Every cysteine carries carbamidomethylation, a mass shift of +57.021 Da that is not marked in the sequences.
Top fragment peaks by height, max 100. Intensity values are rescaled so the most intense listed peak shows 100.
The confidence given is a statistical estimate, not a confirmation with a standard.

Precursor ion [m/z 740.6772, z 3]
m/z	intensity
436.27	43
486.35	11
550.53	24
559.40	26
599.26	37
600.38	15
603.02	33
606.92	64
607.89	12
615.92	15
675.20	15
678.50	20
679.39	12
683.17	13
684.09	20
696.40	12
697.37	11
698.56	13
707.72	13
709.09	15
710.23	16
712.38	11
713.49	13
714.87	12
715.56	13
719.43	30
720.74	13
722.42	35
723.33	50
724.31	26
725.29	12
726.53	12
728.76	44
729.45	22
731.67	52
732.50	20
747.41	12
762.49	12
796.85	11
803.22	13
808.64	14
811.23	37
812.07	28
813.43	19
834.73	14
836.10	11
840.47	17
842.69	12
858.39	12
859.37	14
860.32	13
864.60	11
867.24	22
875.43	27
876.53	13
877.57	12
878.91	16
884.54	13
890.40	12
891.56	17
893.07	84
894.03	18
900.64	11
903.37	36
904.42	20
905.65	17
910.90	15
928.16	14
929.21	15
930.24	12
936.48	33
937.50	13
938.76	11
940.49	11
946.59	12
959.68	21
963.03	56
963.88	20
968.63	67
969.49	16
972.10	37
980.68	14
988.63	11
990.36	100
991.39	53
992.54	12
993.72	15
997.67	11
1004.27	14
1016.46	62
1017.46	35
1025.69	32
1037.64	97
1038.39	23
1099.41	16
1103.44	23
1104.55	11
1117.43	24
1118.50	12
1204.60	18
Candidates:
- AVNPEGDGYITIDEFYSAMK: confident
Elemental formula: C99H146N22O34S
Precursor mass error: +0.2 ppm
Share of listed intensity explained: 52%
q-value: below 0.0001
Neutral mass: 2219.010 Da
Peak identities: y4 at 436.27, y5 at 599.26, y7 at 875.43, y8 at 990.36, y9 at 1103.44, y10 at 1204.60, y10++ at 603.02, y17++ at 968.63, y18++ at 1025.69, b9 at 903.37, b10 at 1016.46, b11 at 1117.43, b11++ at 559.40, b12++ at 615.92, b15++ at 811.23, b16++ at 893.07, b17++ at 936.48, b18++ at 972.10, b19++ at 1037.64, y7-NH3 at 858.39, b8-NH3 at 723.33, b12-H2O++ at 606.92, b18-H2O++ at 963.03, y5 isotope at 600.38, b8-NH3 isotope at 724.31, y7 isotope at 876.53, b9 isotope at 904.42, y8 isotope at 991.39, b10 isotope at 1017.46, y9 isotope at 1104.55, b11 isotope at 1118.50

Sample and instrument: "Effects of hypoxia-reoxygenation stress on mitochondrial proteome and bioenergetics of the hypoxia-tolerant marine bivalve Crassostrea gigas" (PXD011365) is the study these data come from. Sampled organism(s): Magallana gigas. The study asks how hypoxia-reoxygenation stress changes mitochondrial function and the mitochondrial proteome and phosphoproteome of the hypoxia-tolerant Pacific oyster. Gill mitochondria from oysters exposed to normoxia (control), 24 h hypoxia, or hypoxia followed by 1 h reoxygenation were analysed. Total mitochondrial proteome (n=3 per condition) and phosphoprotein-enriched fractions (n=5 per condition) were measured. Experimental condition: material: gill mitochondria; extract: phosphoprotein-enriched mitochondrial proteins. Cleavage enzyme: trypsin. Fragments were measured at unit resolution, so match them within 0.5 m/z.